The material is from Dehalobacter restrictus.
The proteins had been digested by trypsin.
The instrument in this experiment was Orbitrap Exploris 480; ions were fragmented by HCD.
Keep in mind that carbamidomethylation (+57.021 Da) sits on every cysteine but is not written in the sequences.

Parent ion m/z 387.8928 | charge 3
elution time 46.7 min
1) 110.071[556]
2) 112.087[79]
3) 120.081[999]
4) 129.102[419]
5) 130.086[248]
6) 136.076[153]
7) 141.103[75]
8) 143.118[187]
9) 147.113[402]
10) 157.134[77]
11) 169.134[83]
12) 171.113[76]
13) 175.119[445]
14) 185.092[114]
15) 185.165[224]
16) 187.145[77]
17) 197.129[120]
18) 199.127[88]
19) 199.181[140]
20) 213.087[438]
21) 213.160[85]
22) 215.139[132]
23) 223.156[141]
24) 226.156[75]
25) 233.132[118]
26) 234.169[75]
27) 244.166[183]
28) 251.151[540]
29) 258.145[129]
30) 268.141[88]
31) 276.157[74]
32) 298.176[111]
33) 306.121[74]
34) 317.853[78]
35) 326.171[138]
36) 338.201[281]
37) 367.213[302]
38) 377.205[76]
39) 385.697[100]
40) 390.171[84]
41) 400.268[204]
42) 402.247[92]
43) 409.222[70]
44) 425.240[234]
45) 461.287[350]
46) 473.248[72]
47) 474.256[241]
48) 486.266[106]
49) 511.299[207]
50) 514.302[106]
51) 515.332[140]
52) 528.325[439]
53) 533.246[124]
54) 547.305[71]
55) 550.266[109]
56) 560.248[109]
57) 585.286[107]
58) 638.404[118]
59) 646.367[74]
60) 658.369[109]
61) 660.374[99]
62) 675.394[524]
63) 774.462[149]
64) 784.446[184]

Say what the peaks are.
147.113 is y1; 276.157 is y2; 377.205 is y3; 474.256 is y4; 251.151 is b2; 461.287 is b4; 129.102 is y1-H2O; 130.086 is y1-NH3; 258.145 is y2-H2O; 585.286 is y5-NH3; 223.156 is a2; 110.071 is immonium H

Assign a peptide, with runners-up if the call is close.
HLPIVQPTEK
Estimated probability: 99%
Also possible: none
Another precursor seems to contribute: M[+15.9949]EIVFQRPK/3 at m/z 388.55, with 244.166 is y2; 390.171 is b3; 400.268 is y3; 528.325 is y4; 675.394 is y5; 774.462 is y6